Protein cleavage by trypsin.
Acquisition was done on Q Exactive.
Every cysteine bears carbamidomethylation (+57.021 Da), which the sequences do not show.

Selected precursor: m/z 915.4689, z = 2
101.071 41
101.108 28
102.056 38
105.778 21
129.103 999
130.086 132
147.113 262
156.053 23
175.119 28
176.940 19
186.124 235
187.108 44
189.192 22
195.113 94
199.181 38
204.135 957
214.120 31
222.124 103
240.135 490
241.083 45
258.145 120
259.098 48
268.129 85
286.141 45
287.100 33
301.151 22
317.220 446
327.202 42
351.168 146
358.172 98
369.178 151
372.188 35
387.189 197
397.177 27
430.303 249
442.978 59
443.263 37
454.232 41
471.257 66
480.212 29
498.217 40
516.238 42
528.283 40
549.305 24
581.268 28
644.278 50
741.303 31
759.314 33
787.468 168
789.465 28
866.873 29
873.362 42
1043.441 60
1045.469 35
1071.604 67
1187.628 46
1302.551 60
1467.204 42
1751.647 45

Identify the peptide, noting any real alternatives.
#1 EKEEQDNGIGSNVLIGK 99%

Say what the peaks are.
ion	m/z
imm Q	101.071
imm K	101.108
a1	102.056
y1-H2O	129.103
y1-NH3	130.086
y1	147.113
y2-H2O	186.124
y2-NH3	187.108
y2	204.135
int NV	214.120
b2-H2O	240.135
b2	258.145
int DNG	287.100
int SNV	301.151
y3	317.220
int NVL	327.202
int GSNV	358.172
b3-H2O	369.178
int IGSN	372.188
b3	387.189
y4	430.303
b4-H2O	498.217
b4	516.238
b6-H2O	741.303
b6	759.314
y8	787.468
b7	873.362
y11	1071.604

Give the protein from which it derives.
ATP-dependent Clp protease proteolytic subunit (clpP, A0A0B7GZ26, Treponema phagedenis), residues 5 to 21.

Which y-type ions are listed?
y1, y2, y3, y4, y8 and y11.